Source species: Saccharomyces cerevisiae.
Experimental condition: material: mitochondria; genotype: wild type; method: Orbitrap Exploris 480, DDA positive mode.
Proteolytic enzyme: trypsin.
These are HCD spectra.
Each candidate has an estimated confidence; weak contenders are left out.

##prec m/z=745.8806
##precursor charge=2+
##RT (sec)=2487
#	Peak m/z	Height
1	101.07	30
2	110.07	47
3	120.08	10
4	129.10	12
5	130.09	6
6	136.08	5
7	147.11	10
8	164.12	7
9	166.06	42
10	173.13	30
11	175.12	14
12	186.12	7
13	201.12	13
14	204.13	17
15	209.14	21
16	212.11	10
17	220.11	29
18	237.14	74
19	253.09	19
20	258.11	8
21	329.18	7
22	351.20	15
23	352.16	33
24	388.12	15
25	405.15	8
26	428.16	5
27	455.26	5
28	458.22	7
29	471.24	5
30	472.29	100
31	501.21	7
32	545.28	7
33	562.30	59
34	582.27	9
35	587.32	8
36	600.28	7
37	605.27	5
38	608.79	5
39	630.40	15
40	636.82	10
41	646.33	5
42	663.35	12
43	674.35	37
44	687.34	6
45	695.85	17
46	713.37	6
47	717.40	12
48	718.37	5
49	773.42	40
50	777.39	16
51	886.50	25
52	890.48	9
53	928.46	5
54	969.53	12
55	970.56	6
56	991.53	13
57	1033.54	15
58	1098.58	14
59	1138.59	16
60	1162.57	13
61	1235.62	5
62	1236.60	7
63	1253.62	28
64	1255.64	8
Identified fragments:
472.29 y4
773.42 y7
674.35 y6
173.13 a2
101.07 Q immonium
886.50 y8
1033.54 y9
1098.58 y10-CH4SO
175.12 y1
201.12 b2
1162.57 y10
969.53 y9-CH4SO
636.82 y11-H2O++
587.32 y5
405.15 QEM[+15.9949] internal
458.22 b4
329.18 b3
455.26 y4-NH3
Proposed peptide: SLQEM[+15.9949]IVSDPSLR 0.99
Calculated monoisotopic mass: 1489.7446 Da
Precursor mass error: +1.3 ppm
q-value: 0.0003
From protein: Peptide chain release factor 1, mitochondrial (MRF1, P30775)
Taxon: Saccharomyces cerevisiae
Measured neutral mass: 1489.747 Da
Residues the ladder does not order: S1-L2, P10-L12
Probable second peptide in the scan: VHDFTLNTPNFGK [z=2] - y1 147.11, y2 204.13, b2 237.14, y3 351.20, b3 352.16, y5 562.30, b5 600.28, y6 663.35, b6 713.37, y7 777.39, y8 890.48, b8 928.46, y9 991.53, y10 1138.59, y11 1253.62